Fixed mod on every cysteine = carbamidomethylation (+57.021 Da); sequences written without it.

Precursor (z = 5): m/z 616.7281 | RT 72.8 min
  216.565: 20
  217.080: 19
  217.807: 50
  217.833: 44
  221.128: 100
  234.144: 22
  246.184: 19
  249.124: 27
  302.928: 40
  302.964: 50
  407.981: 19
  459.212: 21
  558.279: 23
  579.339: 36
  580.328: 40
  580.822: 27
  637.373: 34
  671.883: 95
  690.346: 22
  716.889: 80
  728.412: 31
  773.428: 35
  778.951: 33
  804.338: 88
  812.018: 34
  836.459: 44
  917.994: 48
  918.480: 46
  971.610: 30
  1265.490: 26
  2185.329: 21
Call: TFGKQQWQQLYDTLNAWKQNLNKVK
How sure: 0.90
Mods: none; Precursor mass error: +0.1 ppm; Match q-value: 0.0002; From protein: Eukaryotic translation initiation factor 3 subunit M (EIF3M, Q7L2H7); Protein positions: 341-365; Measured neutral mass: 3078.604 Da; Stretches of unproven order: T1-F2, G3-Q6, W7-L10, N15-A16, K18-K23, V24-K25
Peak identities: y2+ at 246.184; y8+ at 971.610; y9++ at 579.339; y11++ at 671.883; y12++ at 728.412; y13++ at 778.951; y14++ at 836.459; y15++ at 917.994; b2+ at 249.124; b6+ at 690.346; a2+ at 221.128

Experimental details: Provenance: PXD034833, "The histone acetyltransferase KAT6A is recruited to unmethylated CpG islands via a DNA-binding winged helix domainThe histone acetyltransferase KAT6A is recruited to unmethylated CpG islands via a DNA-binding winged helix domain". The sample was prepared from Homo sapiens. Digestion was done with trypsin. The instrument in this experiment was Q Exactive HF; ions were fragmented by HCD.